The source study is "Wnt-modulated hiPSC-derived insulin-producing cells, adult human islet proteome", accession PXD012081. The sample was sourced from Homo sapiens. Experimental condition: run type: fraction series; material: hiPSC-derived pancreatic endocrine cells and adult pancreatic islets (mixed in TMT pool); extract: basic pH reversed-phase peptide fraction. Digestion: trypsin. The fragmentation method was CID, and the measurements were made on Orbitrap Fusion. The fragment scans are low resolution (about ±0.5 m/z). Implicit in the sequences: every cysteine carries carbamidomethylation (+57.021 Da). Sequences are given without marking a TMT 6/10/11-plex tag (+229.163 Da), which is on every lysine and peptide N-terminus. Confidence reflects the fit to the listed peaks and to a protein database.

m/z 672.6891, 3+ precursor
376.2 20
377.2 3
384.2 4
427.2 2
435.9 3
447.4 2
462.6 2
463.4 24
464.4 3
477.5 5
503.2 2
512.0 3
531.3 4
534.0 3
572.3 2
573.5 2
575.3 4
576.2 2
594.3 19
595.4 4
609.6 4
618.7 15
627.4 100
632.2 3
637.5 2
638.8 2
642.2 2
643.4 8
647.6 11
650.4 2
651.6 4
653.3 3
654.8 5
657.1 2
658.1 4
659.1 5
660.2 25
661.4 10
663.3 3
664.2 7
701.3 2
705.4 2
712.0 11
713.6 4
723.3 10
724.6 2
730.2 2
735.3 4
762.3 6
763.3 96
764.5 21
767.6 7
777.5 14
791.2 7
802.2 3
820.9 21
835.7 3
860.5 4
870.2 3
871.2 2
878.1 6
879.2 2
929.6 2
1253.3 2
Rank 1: SLSFVPGNDFEMSK [almost certain]
Monoisotopic mass: 2015.0440 Da | Explained intensity: 68% | Backbone bonds with an ion: 7 of 13 | Protein: AT-rich interactive domain-containing protein 1A (ARID1A, O14497) | Species: Homo sapiens | Order taken from the database: S1-F4, G7-F10
Assignments: [(376.2, "y1+"), (377.2, "y1+ M+1"), (463.4, "y2+"), (464.4, "y2+ M+1"), (594.3, "y3+"), (595.4, "y3+ M+1"), (618.7, "y9-NH3++ or y9-H2O++"), (627.4, "y9++"), (647.6, "b10++"), (664.2, "b4+"), (705.4, "y4-H2O+"), (712.0, "b11++"), (723.3, "y4+"), (763.3, "b5+"), (764.5, "b5+ M+1"), (777.5, "b12++"), (820.9, "b13++"), (860.5, "b6+")]